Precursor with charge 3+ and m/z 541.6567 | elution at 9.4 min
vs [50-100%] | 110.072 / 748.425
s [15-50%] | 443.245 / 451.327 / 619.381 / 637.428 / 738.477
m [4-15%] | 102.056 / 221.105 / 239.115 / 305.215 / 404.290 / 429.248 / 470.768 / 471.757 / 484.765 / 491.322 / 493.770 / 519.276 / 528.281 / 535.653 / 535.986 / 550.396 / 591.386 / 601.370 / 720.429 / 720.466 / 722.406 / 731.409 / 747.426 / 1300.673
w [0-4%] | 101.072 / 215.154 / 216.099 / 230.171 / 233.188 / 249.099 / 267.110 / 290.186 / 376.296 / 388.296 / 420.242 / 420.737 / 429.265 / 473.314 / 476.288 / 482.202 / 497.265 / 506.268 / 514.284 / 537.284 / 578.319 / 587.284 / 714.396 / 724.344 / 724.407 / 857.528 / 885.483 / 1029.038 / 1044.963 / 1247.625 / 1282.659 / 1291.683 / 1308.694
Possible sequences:
- [TMTpro]-VSQEHTSVK[TMTpro] [high, 99%]
Monoisotopic mass: 1621.9285 Da
Matched intensity: 82%
Bonds covered: 8 of 8
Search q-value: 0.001
Residues whose order the peaks leave open: none
Peak assignments: 451.327 = y1, 550.396 = y2, 637.428 = y3, 738.477 = y4, 404.290 = b1, 491.322 = b2, 619.381 = b3, 748.425 = b4, 885.483 = b5, 443.245 = b5 2+, 493.770 = b6 2+, 537.284 = b7 2+, 720.466 = y4-H2O, 857.528 = y5-H2O, 429.265 = y5-H2O 2+, 473.314 = b2-H2O, 601.370 = b3-H2O, 484.765 = b6-H2O 2+, 528.281 = b7-H2O 2+, 376.296 = a1, 591.386 = a3, 720.429 = a4, 535.653 = precursor-H2O 3+, 535.986 = precursor-NH3 3+, 216.099 = internal SQ, 221.105 = internal HT-H2O, 239.115 = internal HT, 249.099 = internal EH-H2O, 267.110 = internal EH, 482.202 = internal SQEH, 101.072 = Q immonium, 102.056 = E immonium, 110.072 = H immonium, 305.215 = whole tag

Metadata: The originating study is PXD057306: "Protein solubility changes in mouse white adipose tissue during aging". Sample source (organism): Mus musculus. The study examines how protein solubility (the insoluble proteome) changes in mouse white adipose tissue with aging. Soluble and insoluble tissue fractions were labeled with 18-plex TMT, pooled into one mix, and analyzed as a series of basic pH reverse phase fractions. The proteins had been digested by trypsin. MS2 spectra: HCD, acquired on Q Exactive HF.